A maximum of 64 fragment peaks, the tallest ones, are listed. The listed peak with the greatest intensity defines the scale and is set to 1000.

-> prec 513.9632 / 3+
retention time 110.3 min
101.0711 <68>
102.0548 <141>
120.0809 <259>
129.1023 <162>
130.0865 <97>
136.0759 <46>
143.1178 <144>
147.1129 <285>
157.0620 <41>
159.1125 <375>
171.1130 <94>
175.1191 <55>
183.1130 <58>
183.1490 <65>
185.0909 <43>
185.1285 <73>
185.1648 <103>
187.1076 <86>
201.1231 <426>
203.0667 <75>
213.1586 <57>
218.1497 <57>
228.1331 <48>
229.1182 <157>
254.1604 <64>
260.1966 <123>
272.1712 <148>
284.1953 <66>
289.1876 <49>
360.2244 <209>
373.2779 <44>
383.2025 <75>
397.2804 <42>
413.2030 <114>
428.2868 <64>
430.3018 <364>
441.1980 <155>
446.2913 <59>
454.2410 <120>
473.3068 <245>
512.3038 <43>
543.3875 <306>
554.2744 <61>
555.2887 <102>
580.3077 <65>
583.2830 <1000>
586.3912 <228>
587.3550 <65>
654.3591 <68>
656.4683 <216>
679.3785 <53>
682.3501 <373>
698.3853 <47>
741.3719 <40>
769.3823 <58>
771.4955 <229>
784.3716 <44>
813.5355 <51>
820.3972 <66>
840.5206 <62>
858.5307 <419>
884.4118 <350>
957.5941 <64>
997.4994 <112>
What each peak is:
  147.11 y1 +K
  260.20 y2 +L
  373.28 y3 +L
  430.30 y4 +G
  543.39 y5 +L
  656.47 y6 +L
  771.50 y7 +D
  858.53 y8 +S
  957.59 y9 +V
  254.16 b2 +RP
  383.20 b3 +E
  454.24 b4 +A
  583.28 b5 +E
  682.35 b6 +V
  769.38 b7 +S
  884.41 b8 +D
  997.50 b9 +L
  129.10 y1-H2O
  130.09 y1-NH3
  840.52 y8-H2O
  555.29 a5
  654.36 a6
  143.12 internal LG-CO
  159.11 internal VS-CO
  171.11 internal LG
  187.11 internal VS
  201.12 internal EV-CO
  203.07 internal SD
  229.12 internal EV
  284.20 internal LLG
  397.28 internal LLGL
  102.05 Imm-E
Rank 1: RPEAEVSDLLGLLK
How sure: confident
Close rivals: nothing close
Molecular formula: C68H118N18O22
Mass error: +0.6 ppm
Cleavages seen: 12 of 13
Precursor neutral mass: 1538.868 Da

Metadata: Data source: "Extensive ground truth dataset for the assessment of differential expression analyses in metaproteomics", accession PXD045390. The digestion used trypsin. Fragment spectra were generated by HCD and measured on Orbitrap Exploris 480.